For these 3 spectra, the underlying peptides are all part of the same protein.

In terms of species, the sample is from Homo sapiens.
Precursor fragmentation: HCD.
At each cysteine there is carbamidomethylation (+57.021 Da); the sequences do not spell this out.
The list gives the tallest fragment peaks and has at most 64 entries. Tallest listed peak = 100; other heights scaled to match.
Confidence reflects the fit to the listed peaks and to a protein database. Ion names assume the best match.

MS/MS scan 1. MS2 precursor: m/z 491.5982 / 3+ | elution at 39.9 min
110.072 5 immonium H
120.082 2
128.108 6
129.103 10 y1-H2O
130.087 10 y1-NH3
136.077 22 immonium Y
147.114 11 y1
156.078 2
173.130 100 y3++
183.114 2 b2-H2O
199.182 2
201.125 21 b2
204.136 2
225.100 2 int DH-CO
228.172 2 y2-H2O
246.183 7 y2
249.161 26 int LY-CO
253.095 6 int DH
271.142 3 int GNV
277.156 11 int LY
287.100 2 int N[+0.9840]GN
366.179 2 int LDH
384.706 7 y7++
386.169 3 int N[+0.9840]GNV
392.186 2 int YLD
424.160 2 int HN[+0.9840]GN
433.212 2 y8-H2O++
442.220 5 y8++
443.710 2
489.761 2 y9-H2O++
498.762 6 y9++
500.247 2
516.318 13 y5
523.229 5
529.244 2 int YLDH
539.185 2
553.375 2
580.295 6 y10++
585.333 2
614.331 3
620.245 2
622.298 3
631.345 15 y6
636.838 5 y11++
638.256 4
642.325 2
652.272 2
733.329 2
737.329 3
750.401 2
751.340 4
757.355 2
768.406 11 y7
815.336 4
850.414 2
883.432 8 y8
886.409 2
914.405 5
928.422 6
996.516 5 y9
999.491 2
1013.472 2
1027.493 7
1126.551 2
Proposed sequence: SLLYLDHN[+0.9840]GNVVK - high

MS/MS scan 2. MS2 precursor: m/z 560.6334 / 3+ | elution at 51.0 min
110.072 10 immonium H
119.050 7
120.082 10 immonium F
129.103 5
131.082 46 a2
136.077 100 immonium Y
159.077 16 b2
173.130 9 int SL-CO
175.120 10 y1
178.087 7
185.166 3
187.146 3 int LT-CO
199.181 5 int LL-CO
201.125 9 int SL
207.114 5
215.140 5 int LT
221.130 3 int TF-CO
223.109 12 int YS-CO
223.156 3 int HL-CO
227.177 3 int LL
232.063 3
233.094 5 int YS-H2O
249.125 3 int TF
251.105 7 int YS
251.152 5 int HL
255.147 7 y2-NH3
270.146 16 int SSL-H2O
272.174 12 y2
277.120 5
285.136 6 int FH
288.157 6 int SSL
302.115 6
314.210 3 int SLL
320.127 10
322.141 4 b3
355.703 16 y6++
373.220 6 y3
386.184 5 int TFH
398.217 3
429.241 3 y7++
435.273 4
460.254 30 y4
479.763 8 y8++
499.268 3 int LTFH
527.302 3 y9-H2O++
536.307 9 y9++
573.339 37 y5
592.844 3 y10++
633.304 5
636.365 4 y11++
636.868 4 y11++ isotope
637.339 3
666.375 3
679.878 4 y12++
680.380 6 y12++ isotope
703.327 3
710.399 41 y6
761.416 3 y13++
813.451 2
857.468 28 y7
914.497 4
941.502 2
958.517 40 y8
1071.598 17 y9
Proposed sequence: SAYSSLLTFHLSTPR - high

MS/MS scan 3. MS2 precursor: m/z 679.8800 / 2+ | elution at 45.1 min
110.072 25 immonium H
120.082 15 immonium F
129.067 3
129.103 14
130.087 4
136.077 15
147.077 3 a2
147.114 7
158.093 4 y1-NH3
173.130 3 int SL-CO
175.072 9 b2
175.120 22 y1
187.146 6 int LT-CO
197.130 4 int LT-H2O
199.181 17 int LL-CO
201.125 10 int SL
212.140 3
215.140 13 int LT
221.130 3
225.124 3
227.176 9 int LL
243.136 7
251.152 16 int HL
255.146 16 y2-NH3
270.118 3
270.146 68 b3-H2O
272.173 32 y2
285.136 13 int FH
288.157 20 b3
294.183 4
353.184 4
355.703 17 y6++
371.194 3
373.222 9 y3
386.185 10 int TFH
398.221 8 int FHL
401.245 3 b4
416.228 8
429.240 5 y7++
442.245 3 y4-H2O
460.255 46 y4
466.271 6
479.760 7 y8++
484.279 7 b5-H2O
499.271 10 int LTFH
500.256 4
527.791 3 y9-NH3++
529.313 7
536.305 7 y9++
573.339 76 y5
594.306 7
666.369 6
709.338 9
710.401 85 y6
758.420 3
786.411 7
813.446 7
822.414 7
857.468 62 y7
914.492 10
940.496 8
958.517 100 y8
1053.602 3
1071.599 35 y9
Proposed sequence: SSLLTFHLSTPR - high

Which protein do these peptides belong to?
Inhibin beta E chain (INHBE, P58166).

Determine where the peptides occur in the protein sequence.
SAYSSLLTFHLSTPR (103-117), SSLLTFHLSTPR (106-117), SLLYLDHNGNVVK (324-336).

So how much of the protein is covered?
They account for 28 of the protein's 350 residues (8%).